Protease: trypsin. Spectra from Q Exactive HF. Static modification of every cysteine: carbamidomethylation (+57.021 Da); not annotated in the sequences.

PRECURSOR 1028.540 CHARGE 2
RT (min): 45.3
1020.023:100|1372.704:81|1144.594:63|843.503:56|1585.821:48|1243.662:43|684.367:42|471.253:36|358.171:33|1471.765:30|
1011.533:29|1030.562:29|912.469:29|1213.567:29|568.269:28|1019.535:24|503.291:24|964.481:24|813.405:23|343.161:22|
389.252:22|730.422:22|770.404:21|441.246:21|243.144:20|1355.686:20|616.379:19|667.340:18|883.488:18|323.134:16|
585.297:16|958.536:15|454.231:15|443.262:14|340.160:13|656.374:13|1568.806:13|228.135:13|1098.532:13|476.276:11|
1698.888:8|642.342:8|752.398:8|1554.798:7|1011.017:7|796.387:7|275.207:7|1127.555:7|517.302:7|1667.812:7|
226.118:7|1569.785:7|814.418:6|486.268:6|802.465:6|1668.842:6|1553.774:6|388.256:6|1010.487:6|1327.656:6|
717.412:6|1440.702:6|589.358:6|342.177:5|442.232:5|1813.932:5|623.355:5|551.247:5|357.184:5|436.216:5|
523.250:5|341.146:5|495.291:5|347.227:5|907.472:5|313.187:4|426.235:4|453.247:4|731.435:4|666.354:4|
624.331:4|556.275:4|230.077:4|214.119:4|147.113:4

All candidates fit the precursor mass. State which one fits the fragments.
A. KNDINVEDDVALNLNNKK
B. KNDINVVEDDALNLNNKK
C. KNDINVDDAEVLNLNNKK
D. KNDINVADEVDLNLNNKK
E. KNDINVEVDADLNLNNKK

E (KNDINVEVDADLNLNNKK). Ion matches (b and y): 25 for A, 25 for B, 23 for C, 25 for D and 29 for E.

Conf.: very strong, 99%
Labelled peaks:
- y1, 147.113
- internal NV, 214.119
- b2-NH3, 226.118
- internal IN, 228.135
- internal ND, 230.077
- b2, 243.144
- y2, 275.207
- b3-H2O, 340.160
- b3-NH3, 341.146
- internal NLN, 342.177
- internal NDI, 343.161
- b3, 358.171
- y3, 389.252
- internal DINV, 442.232
- a4, 443.262
- b4-H2O, 453.247
- b4-NH3, 454.231
- b4, 471.253
- y4-NH3, 486.268
- y4, 503.291
- b5-NH3, 568.269
- b5, 585.297
- y5, 616.379
- a6, 656.374
- b6-H2O, 666.354
- b6-NH3, 667.340
- b6, 684.367
- y6, 730.422
- b7-NH3, 796.387
- b7, 813.405
- y7, 843.503
- y16++, 907.472
- b8, 912.469
- y8, 958.536
- y17++, 964.481
- b9-NH3, 1010.487
- precursor-H2O++, 1019.535
- precursor-NH3++, 1020.023
- b10, 1098.532
- y10-NH3, 1127.555
- y10, 1144.594
- b11, 1213.567
- y11, 1243.662
- y12-NH3, 1355.686
- y12, 1372.704
- b13, 1440.702
- y13, 1471.765
- b14, 1553.774
- y14-NH3, 1568.806
- y14, 1585.821
- b15, 1667.812
- y15, 1698.888
- y16, 1813.932